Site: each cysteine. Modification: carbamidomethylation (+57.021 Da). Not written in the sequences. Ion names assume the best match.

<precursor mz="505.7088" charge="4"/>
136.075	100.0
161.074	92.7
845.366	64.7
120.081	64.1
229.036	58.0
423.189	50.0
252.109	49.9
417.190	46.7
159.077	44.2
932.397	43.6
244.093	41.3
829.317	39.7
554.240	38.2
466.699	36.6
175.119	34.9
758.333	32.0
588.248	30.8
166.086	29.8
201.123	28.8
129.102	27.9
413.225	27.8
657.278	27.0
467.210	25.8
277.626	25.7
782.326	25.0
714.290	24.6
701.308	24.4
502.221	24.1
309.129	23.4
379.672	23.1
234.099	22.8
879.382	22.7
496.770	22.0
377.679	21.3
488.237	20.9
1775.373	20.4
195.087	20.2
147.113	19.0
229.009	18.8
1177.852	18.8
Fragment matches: y1 +F (166.086) | y4 +GGH (417.190) | y5 +H (554.240) | y5++ (277.626) | y6 +F (701.308) | y7 +G (758.333) | y7++ (379.672) | y8 +S (845.366) | y8++ (423.189) | y9 +S (932.397) | y9++ (466.699) | y10++ +A (502.221) | y12++ +GD (588.248) | a2 (161.074) | int. AS (159.077) | int. GH (195.087) | int. AGD (244.093) | int. GGH (252.109) | int. GGHG (309.129) | imm. F (120.081) | imm. Y (136.075)
Candidates:
* GMGGHGYGGAGDASSGFHGGHF (confidence 0.90)
Mods: none
Calculated mass: 2018.8078 Da
Explained intensity: 64%
Backbone bonds with an ion: 9 of 21
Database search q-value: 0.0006
Taxon: Homo sapiens
Precursor neutral mass: 2018.806 Da

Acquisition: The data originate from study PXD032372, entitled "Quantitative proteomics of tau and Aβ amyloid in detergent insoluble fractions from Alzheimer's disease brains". Source species: Homo sapiens. Sample details: material: frontal cortex; clinical group: Alzheimer's disease. Proteolytic enzyme: trypsin. Instrument: Orbitrap Eclipse (fragmentation by HCD).